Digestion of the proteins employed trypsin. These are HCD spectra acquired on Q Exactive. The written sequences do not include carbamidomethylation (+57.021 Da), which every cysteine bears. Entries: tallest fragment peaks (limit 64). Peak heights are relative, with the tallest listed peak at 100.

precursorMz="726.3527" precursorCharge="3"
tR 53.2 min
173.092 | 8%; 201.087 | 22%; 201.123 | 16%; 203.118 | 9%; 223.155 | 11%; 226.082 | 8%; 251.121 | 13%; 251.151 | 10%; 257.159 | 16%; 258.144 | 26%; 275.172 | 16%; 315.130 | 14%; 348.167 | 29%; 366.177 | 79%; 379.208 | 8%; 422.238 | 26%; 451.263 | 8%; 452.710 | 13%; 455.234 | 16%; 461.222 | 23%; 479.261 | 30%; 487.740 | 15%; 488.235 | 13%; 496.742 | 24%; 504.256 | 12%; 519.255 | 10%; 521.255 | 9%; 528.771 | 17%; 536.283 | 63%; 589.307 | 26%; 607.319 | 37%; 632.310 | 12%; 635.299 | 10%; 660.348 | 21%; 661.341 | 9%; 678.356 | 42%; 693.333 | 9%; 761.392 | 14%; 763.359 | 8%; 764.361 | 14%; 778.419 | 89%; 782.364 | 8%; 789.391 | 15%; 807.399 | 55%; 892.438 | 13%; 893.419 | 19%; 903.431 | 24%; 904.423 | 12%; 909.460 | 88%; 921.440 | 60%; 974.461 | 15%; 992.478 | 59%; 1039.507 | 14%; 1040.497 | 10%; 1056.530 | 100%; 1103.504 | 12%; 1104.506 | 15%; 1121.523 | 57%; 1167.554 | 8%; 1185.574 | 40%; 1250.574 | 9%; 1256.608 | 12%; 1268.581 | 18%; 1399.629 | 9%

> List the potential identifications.
- EVHIQAENAEFMK[GG]NFQK | high

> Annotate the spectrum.
internal AE-CO (173.092); internal AE (201.087); a2+ (201.123); internal HI-CO (223.155); internal HI (251.151); y2-H2O+ (257.159); y2-NH3+ (258.144); y2+ (275.172); internal AEN (315.130); b3-H2O+ (348.167); b3+ (366.177); internal HIQ (379.208); y3+ (422.238); a4+ (451.263); b8-NH3++ (452.710); y6++ (455.234); b8++ (461.222); b4+ (479.261); b9-H2O++ (487.740); b9-NH3++ (488.235); b9++ (496.742); internal K[GG]NF (504.256); y4-NH3+ (519.255); internal FMK[GG] (521.255); y7++ (528.771); y4+ (536.283); b5-H2O+ (589.307); b5+ (607.319); internal K[GG]NFQ (632.310); internal FMK[GG]N (635.299); b6-H2O+ (660.348); b6+ (678.356); y5-NH3+ (761.392); y5+ (778.419); b7-H2O+ (789.391); b7+ (807.399); y6-NH3+ (892.438); b8-H2O+ (903.431); b8-NH3+ (904.423); y6+ (909.460); b8+ (921.440); b9-H2O+ (974.461); b9+ (992.478); y7-NH3+ (1039.507); y7+ (1056.530); b10-H2O+ (1103.504); b10-H2O+ M+1 (1104.506); b10+ (1121.523); y8-H2O+ (1167.554); y8+ (1185.574); b11-H2O+ (1250.574); y9+ (1256.608); b11+ (1268.581); b12+ (1399.629)